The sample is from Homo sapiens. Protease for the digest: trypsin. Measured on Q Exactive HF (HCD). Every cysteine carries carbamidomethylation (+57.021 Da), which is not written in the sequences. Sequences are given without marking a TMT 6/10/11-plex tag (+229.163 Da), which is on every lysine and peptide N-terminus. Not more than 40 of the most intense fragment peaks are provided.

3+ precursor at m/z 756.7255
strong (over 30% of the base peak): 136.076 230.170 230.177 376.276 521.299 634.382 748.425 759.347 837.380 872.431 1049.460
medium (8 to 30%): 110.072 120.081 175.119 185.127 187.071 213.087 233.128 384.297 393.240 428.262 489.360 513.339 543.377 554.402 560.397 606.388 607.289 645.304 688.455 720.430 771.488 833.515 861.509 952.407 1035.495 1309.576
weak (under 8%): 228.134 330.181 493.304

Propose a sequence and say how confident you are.
EGGGN(+0.98)NLYGEEMVQALK
Posterior probability: 0.90
Other candidates: none

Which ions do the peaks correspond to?
* 136.076 = Imm-Y
* 230.170 = whole tag
* 376.276 = y(1)
* 489.360 = y(2)
* 560.397 = y(3)
* 645.304 = b(5)
* 688.455 = y(4)
* 759.347 = b(6)
* 872.431 = b(7)
* 1035.495 = b(8)

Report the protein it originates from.
Glutathione synthetase (GSS, P48637), residues 368 to 384.

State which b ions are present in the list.
b5, b6, b7 and b8.